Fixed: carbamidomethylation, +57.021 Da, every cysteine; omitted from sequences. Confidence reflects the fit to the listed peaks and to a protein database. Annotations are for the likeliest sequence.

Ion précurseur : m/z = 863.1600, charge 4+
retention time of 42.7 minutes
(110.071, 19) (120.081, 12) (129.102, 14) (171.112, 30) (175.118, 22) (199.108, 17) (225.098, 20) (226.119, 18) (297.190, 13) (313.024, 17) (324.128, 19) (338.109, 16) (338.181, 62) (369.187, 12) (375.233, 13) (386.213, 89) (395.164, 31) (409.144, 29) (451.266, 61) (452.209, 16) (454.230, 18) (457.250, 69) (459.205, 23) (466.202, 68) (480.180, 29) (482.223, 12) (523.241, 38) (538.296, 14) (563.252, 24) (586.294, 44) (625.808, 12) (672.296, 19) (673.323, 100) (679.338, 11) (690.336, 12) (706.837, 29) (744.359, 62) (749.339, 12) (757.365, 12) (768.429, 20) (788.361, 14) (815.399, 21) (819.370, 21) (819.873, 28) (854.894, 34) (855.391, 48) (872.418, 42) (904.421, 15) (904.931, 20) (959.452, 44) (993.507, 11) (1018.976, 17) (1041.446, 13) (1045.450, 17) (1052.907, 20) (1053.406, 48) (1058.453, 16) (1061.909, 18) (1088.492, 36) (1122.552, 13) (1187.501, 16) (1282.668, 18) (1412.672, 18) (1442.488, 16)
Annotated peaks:
y1 +R	175.118
y4 +PGG	386.213
y5 +A	457.250
y6 +E	586.294
y7 +S	673.323
y8 +A	744.359
y9 +A	815.399
y10 +G	872.418
y11 +S	959.452
y12 +E	1088.492
y16	1412.672
y16++	706.837
y17++ +T	757.365
b2 +SH	225.098
b3 +L	338.181
b4 +L	451.266
b9	993.507
b10 +E	1122.552
b12++ +GA	625.808
b13++ +E	690.336
b15++ +EE	819.370
b16++ +A	854.894
b17++ +V	904.421
b19++ +QT	1018.976
y4-NH3	369.187
y10-NH3	855.391
internal AV	171.112
internal TP	199.108
internal PAG	226.119
internal PAGVE	454.230
internal PPNSFE	672.296
imm. H	110.071
imm. F	120.081
b15++ iso1	819.873
b17++ iso1	904.931
Likeliest peptide: SHLLPPNSFEGAEEEAVQTPAGVESGAASEAPGGR via the M+1 peak
Reliability: 90%
Modifications: none; Theoretical neutral mass: 3447.6179 Da; Matched intensity: 64%; Bonds covered: 22 of 34; From protein: LBH domain-containing protein 1 (LBHD1, Q9BQE6); Organism: Homo sapiens; Precursor neutral mass: 3448.611 Da (M+1 peak); Order not fixed by the main ion series: S1-H2, P5-F9, G11-A12, P20-V23, P32-G34

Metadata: Organism(s): Homo sapiens. Acquired with HCD fragmentation.